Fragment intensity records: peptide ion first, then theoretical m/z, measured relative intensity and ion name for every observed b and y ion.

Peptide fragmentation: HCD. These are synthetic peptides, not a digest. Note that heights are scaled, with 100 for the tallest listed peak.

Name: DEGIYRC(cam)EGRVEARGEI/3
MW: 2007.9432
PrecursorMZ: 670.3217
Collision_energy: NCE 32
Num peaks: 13
132.102 29 y1
245.077 25 b2
302.098 30 b3
465.262 7 y8^2
493.773 100 y9^2
545.304 20 y5
618.775 18 b10^2
638.309 27 y11^2
674.347 18 y6
732.830 30 b12^2
734.347 8 b6
773.415 21 y7
1023.420 21 b8

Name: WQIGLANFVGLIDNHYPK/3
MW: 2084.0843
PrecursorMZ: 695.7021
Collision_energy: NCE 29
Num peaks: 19
147.113 9 y1
244.166 26 y2
315.145 100 b2
407.229 8 y3
428.229 12 b3
485.251 10 b4
544.288 4 y4
578.311 6 y10^2
598.335 5 b5
651.846 6 y11^2
658.331 10 y5
708.867 11 y12^2
744.386 26 y13^2
773.358 15 y6
800.928 15 y14^2
829.438 63 y15^2
885.981 20 y16^2
1056.547 34 y9
1155.616 11 y10

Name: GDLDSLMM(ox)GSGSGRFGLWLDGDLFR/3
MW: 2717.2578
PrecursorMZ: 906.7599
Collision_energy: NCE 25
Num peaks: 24
173.056 2 b2
175.119 5 y1
286.140 10 b3
401.167 15 b4
435.271 8 y3
488.199 13 b5
511.259 4 y8^2
601.283 26 b6
607.320 17 y5
722.347 23 y6
732.323 10 b7
776.407 17 y13^2
819.923 8 y14^2
835.431 21 y7
848.434 31 y15^2
891.950 16 y16^2
920.460 79 y17^2
993.978 72 y18^2
1021.510 17 y8
1059.498 100 y19^2
1116.040 23 y20^2
1159.556 40 y21^2
1191.616 4 y10
1217.070 20 y22^2

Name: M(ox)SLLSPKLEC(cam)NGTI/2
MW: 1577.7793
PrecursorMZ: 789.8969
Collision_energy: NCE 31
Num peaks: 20
132.102 7 y1
233.150 15 y2
235.075 73 b2
290.171 2 y3
348.159 100 b3
461.243 16 b4
548.275 11 b5
564.245 2 y5
645.315 2 b11^2
673.826 6 b12^2
724.350 2 b13^2
806.371 4 y7
934.466 4 y8
1015.549 8 b9
1031.519 35 y9
1118.551 34 y10
1175.580 4 b10
1231.635 17 y11
1289.623 4 b11
1346.644 2 b12

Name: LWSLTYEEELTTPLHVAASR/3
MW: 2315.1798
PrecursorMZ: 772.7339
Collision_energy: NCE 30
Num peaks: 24
175.119 16 y1
262.151 6 y2
300.171 63 b2
387.203 25 b3
404.225 30 y4
425.748 16 y8^2
476.272 8 y9^2
503.294 18 y5
583.338 7 y11^2
640.353 22 y6
647.859 4 y12^2
712.381 17 y13^2
764.398 5 b6
776.902 19 y14^2
850.489 100 y8
858.434 31 y15^2
908.957 36 y16^2
951.537 43 y9
965.499 5 y17^2
1009.015 55 y18^2
1052.585 77 y10
1165.669 26 y11
1294.711 17 y12
1423.754 14 y13

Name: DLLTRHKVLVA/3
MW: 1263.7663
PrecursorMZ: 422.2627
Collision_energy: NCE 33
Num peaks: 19
189.123 61 y2
229.118 100 b2
302.207 7 y3
333.719 1 y6^2
342.202 6 b3
401.276 1 y4
432.756 54 b7^2
462.293 31 y8^2
482.290 67 b8^2
518.835 78 y9^2
538.832 62 b9^2
575.377 4 y10^2
588.367 15 b10^2
599.351 7 b5
666.430 2 y6
822.531 1 y7
864.505 3 b7
923.578 1 y8
963.573 3 b8

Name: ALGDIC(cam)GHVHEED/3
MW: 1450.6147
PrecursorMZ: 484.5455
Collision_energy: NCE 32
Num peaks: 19
134.045 29 y1
185.128 56 b2
242.150 3 b3
263.087 9 y2
357.177 3 b4
383.162 4 y6^2
392.130 9 y3
411.672 7 y7^2
491.688 51 y8^2
529.189 86 y4
548.230 43 y9^2
605.743 19 y10^2
628.257 31 y5
634.254 86 y11^2
690.796 6 y12^2
765.316 28 y6
822.338 90 y7
982.368 100 y8
1095.452 12 y9

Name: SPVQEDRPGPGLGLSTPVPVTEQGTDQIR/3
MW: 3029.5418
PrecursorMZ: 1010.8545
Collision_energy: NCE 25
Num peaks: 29
175.119 12 y1
284.160 10 b3
617.315 7 b12^2
622.318 100 y11^2
645.826 8 b13^2
689.358 8 y6
702.367 39 b14^2
720.378 37 y13^2
745.884 23 b15^2
770.902 14 y14^2
796.407 29 b16^2
812.390 18 b7
814.418 9 y15^2
817.416 7 y7
844.934 8 b17^2
894.468 90 b18^2
946.459 10 y8
1047.506 21 y9
1110.087 9 y22^2
1120.538 8 b11
1243.628 100 y11
1245.651 15 y24^2
1403.728 10 b14
1439.749 67 y13
1490.760 10 b15
1540.797 9 y14
1591.807 25 b16
1627.829 10 y15
1787.929 18 b18

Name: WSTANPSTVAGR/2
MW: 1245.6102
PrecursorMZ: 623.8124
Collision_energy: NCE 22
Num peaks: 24
175.119 1 y1
232.140 5 y2
274.119 17 b2
303.178 10 y3
344.193 3 y7^2
375.166 4 b3
401.214 4 y8^2
402.246 5 y4
436.733 1 y9^2
446.203 9 b4
487.257 10 y10^2
503.294 4 y5
530.773 2 y11^2
560.246 25 b5
590.326 5 y6
657.299 1 b6
687.378 100 y7
801.421 41 y8
845.379 1 b8
872.458 15 y9
944.447 1 b9
973.506 25 y10
1015.484 1 b10
1060.538 10 y11

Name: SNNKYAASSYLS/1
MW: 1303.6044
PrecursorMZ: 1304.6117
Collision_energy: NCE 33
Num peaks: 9
202.082 57 b2
316.125 33 b3
444.220 40 b4
607.283 100 b5
678.321 50 b6
749.358 29 b7
836.390 7 b8
989.494 8 y9
1086.485 10 b10